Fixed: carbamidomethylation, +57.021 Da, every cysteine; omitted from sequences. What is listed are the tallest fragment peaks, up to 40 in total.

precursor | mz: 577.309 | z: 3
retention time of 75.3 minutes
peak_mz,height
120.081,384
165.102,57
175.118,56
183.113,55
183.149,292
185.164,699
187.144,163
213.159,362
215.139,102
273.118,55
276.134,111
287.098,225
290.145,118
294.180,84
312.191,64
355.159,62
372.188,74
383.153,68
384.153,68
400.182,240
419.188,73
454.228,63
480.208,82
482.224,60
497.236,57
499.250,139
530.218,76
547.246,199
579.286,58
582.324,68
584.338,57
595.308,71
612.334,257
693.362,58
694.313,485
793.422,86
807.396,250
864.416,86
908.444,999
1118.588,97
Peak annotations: 290.145 (y2) | 419.188 (y3) | 547.246 (y4) | 694.313 (y5) | 807.396 (y6) | 908.444 (y7) | 1118.588 (y9) | 213.159 (b2) | 612.334 (b6) | 273.118 (y2-NH3) | 530.218 (y4-NH3) | 595.308 (b6-NH3) | 185.164 (a2) | 584.338 (a6) | 187.144 (int. IT-CO) | 215.139 (int. IT) | 276.134 (int. FQ) | 287.098 (int. N[+0.9840]GN) | 294.180 (int. PIT-H2O) | 312.191 (int. PIT) | 384.153 (int. N[+0.9840]GNP) | 400.182 (int. IN[+0.9840]GN) | 120.081 (imm(F))
Top hit: LVIN[+0.9840]GNPITIFQERD
Match confidence: 0.90
Other possibilities: LVINGN[+0.9840]PITIFQERD, 0.10
Positional isomers that this scan does not fully resolve.
Mods: deamidation on N4; Molecular formula: C77H124N20O25; Share of listed intensity explained: 79%; From protein: Glyceraldehyde-3-phosphate dehydrogenase (GAPDH, P04406); Position in protein: 67-81; Species: Homo sapiens; Precursor neutral mass: 1728.905 Da

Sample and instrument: The sample is from Homo sapiens. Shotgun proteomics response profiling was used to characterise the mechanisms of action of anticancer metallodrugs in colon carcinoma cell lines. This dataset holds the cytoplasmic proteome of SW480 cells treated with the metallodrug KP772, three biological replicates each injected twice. Fragmentation was done with HCD.